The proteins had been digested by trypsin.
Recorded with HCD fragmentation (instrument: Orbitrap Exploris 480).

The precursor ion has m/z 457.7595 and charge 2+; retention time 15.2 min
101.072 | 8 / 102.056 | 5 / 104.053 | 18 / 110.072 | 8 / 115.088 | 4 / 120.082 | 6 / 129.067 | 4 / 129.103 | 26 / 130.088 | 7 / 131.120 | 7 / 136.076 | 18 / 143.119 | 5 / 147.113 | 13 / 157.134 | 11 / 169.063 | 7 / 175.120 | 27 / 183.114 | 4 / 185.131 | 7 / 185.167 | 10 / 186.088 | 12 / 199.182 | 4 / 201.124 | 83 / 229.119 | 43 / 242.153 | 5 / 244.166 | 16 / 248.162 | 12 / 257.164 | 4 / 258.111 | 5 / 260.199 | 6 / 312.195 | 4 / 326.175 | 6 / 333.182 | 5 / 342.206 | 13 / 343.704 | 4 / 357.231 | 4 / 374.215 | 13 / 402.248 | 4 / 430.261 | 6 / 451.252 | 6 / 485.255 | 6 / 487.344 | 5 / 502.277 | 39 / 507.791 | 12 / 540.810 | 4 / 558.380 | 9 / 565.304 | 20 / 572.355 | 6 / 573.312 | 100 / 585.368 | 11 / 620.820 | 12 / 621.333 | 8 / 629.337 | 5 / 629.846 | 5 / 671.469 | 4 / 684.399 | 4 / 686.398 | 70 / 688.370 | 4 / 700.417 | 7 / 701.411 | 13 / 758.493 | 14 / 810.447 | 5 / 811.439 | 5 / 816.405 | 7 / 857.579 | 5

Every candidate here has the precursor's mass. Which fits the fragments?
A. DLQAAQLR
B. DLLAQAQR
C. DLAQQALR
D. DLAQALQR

It's B: DLLAQAQR.

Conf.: 0.99
Fragment annotation: immonium Q (101.07) | internal-LA-CO (157.13) | y1 (175.12) | internal-LA (185.13) | a2 (201.12) | b2 (229.12) | b3 (342.21) | y6++ (343.70) | y3 (374.22) | y4-NH3 (485.26) | y4 (502.28) | y5 (573.31) | y6 (686.40)